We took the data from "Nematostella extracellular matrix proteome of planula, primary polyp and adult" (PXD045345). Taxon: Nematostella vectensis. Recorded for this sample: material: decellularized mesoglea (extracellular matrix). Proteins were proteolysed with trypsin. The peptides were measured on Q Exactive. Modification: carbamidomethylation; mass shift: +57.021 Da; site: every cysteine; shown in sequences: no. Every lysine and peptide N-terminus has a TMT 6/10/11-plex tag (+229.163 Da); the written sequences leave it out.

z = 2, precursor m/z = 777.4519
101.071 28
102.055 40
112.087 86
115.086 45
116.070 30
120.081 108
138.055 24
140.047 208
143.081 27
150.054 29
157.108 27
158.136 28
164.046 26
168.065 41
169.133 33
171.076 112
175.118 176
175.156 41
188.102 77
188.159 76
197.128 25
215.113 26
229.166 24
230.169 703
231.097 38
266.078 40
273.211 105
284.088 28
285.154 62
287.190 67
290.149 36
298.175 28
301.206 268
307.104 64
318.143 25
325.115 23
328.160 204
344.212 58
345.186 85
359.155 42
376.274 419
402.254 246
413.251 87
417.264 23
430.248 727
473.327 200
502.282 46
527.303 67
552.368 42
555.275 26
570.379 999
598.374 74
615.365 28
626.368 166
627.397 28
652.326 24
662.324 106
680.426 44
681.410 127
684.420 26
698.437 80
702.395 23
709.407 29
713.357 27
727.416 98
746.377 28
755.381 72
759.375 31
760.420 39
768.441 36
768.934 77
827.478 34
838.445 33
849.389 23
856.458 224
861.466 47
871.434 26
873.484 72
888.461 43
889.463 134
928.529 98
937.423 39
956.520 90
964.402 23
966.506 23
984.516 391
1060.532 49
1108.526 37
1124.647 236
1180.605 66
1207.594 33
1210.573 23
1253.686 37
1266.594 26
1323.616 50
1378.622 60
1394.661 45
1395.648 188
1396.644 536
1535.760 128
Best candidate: AEPVTEQPPK 99%
Molecular formula: C64[13C]8H118N14[15N]2O21 | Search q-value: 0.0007 | Stretches of unproven order: none
Peak annotations: 376.274 y(1), 473.327 y(2), 570.379 y(3), 698.437 y(4), 827.478 y(5), 928.529 y(6), 1124.647 y(8), 1253.686 y(9), 301.206 b(1), 430.248 b(2), 527.303 b(3), 626.368 b(4), 727.416 b(5), 856.458 b(6), 984.516 b(7), 552.368 y(3)-H2O, 680.426 y(4)-H2O, 681.410 y(4)-NH3, 709.407 b(5)-H2O, 838.445 b(6)-H2O, 966.506 b(7)-H2O, 273.211 a(1), 402.254 a(2), 598.374 a(4), 956.520 a(7), 768.441 parent-H2O++, 768.934 parent-NH3++, 169.133 PV-CO internal, 197.128 PV internal, 231.097 TE internal, 298.175 PVT internal, 359.155 TEQ internal, 555.275 PVTEQ internal, 652.326 PVTEQP internal, 101.071 immonium Q, 102.055 immonium E, 230.169 tag ion